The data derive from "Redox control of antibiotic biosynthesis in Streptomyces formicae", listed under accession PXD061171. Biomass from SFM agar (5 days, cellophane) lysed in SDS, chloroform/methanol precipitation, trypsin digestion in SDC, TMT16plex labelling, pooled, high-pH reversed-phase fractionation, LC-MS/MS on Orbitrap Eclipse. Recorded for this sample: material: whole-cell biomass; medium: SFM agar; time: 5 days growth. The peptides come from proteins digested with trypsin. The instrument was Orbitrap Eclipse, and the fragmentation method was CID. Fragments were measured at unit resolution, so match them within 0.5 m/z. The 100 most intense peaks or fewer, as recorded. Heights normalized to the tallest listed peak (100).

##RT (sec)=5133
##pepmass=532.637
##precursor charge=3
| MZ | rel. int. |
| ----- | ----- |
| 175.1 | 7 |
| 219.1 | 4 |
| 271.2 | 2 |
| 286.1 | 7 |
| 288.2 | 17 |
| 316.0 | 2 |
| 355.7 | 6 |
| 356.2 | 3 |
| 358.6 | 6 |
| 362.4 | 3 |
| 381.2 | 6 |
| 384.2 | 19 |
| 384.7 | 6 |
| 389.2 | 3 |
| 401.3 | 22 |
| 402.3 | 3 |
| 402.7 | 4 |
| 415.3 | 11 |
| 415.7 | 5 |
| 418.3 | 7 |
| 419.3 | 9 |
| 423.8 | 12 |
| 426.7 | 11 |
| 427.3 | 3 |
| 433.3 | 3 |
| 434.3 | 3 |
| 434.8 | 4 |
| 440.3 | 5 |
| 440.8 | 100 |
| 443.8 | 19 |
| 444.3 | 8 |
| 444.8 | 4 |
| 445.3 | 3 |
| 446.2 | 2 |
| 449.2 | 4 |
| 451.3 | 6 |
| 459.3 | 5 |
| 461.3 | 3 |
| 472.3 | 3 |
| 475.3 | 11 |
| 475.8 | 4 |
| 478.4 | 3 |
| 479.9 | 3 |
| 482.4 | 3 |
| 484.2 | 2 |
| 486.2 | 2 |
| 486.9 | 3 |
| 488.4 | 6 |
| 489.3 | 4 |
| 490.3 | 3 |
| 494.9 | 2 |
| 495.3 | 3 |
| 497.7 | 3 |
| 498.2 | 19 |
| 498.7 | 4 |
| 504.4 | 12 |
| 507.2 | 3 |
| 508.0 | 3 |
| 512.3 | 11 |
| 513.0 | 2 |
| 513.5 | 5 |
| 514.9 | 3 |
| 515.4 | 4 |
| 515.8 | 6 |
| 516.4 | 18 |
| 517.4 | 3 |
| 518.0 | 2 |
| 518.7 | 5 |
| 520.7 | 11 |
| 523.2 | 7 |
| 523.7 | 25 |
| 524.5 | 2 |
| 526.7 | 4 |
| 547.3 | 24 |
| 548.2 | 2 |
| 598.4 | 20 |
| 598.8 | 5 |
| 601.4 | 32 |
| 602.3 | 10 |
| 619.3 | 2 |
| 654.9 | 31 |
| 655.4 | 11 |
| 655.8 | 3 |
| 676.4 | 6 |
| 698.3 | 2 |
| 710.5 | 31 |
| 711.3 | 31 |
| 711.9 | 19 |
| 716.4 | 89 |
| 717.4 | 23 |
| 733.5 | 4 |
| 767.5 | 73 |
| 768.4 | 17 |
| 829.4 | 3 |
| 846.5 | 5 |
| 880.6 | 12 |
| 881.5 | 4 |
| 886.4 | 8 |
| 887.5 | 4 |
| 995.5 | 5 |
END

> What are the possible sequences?
(+304.21)-ELYGIDAEILR
Confidence in the match: secure
Other candidates: n/a

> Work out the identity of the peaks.
y1 at 175.1 | y2 at 288.2 | y3 at 401.3 | y5 at 601.4 | y6 at 716.4 | y7 at 829.4 | y7(2+) at 415.3 | y8 at 886.4 | y8(2+) at 443.8 | b2 at 547.3 | b3 at 710.5 | b4 at 767.5 | b5 at 880.6 | b5(2+) at 440.8 | b6 at 995.5 | b6(2+) at 498.2 | b8(2+) at 598.4 | b9(2+) at 654.9 | y4-18 at 512.3 | y9-18(2+) at 516.4 | y3+i at 402.3 | b2+i at 548.2 | y5+i at 602.3 | y6+i at 717.4 | b4+i at 768.4 | b5+i at 881.5 | y8+i at 887.5